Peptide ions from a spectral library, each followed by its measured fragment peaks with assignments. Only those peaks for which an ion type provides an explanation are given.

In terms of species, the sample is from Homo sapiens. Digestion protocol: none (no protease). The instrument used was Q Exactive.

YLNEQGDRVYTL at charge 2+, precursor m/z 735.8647
102.054 73 immonium E
132.102 88 y1
136.075 999 immonium Y
215.138 40 y2-H2O
216.097 35 NE-CO internal
226.082 29 NE-H2O internal
228.133 32 LN internal
233.147 115 y2
237.120 40 YT-CO internal
244.092 61 NE internal
249.159 436 a2
265.118 39 YT internal
277.154 158 b2
391.196 37 b3
651.379 54 y5
823.431 167 y7
934.445 28 y8-NH3
951.489 93 y8
976.440 32 b8
1047.524 38 a9
1075.503 31 b9
1080.526 54 y9
1177.532 26 y10-NH3
1194.572 236 y10
1210.578 40 a10
1238.565 25 b10
Conf.: 99%

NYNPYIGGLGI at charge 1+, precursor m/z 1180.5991
86.097 419 immonium L/I
87.055 136 a1
136.075 507 immonium Y
189.123 75 y2
228.134 167 IGG internal
250.118 125 a2
278.113 999 b2
285.155 92 GGLG internal
341.216 71 y4-H2O
374.206 194 PYI internal
375.165 396 YNP internal
391.196 55 YIGG internal
392.154 394 b3
431.224 69 PYIG internal
488.251 241 NPYI internal
489.206 106 b4
529.330 58 y6
601.334 117 PYIGGL internal
635.245 130 b5-NH3
652.274 61 b5
748.331 55 b6-NH3
765.351 54 b6
789.450 158 y8
Conf.: 99%

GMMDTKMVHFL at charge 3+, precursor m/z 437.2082
104.053 365 immonium M
110.071 268 immonium H
120.081 999 immonium F
132.102 48 y1
161.074 361 a2
189.069 68 b2
279.169 140 y2
368.173 108 MVH internal
416.228 123 y3
496.264 37 KMVH internal
646.335 91 y5
774.422 39 y6
875.474 76 y7
1121.536 45 y9
Conf.: 99%

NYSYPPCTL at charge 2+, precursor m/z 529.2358
86.097 999 immonium L/I
87.056 26 a1
132.102 188 y1
136.076 333 immonium Y
215.139 33 y2-H2O
233.148 92 y2
250.119 150 a2
278.113 76 b2
298.122 83 PPC internal
347.135 98 b3-H2O
399.170 31 PPCT internal
433.212 43 y4
512.250 37 y5-H2O
Conf.: 95%